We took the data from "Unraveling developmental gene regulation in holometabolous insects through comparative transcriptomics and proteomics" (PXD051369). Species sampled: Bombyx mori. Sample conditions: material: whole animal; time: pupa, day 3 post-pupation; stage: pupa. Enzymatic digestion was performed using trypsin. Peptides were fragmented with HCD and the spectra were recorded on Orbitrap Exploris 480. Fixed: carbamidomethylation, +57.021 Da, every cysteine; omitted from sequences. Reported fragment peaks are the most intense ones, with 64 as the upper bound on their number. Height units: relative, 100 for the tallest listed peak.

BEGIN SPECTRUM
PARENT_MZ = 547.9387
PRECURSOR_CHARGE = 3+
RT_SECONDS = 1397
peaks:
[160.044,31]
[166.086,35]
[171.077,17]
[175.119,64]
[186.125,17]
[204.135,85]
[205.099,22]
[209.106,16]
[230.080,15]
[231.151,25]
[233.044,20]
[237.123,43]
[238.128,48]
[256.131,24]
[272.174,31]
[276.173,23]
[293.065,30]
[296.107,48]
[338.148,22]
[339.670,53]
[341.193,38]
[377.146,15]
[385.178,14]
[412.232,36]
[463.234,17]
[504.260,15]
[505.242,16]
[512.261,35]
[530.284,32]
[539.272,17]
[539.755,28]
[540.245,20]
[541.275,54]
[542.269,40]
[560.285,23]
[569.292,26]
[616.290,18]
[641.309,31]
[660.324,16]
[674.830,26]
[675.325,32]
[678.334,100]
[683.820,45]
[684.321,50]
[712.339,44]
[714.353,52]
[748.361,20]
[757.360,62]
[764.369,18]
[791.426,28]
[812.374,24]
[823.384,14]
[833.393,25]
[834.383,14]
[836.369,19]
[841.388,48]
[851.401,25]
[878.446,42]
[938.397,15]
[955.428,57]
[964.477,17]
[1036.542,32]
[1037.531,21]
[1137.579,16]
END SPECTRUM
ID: KFGGDTGTSIHEAHGK [0.99]
Molecular formula: C70H108N22O24
Backbone bonds with an ion: 11 of 15
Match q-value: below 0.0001
Observed mass: 1640.794 Da
Residues the ladder does not order: G3-D5, T6-T8
Fragment annotation:
  204.135 y2
  341.193 y3
  412.232 y4
  541.275 y5
  678.334 y6
  339.670 y6 2+
  791.426 y7
  878.446 y8
  1137.579 y11
  569.292 y11 2+
  683.820 y14 2+
  757.360 y15 2+
  276.173 b2
  505.242 b5
  764.369 b8
  851.401 b9
  964.477 b10
  748.361 b15 2+
  186.125 y2-H2O
  660.324 y6-H2O
  560.285 y11-H2O 2+
  833.393 b9-H2O
  542.269 p-NH3 3+
  205.099 int. FG
  209.106 int. AH
  230.080 int. GGD
  338.148 int. HEA
  377.146 int. FGGD
  684.321 y14 2+ isotope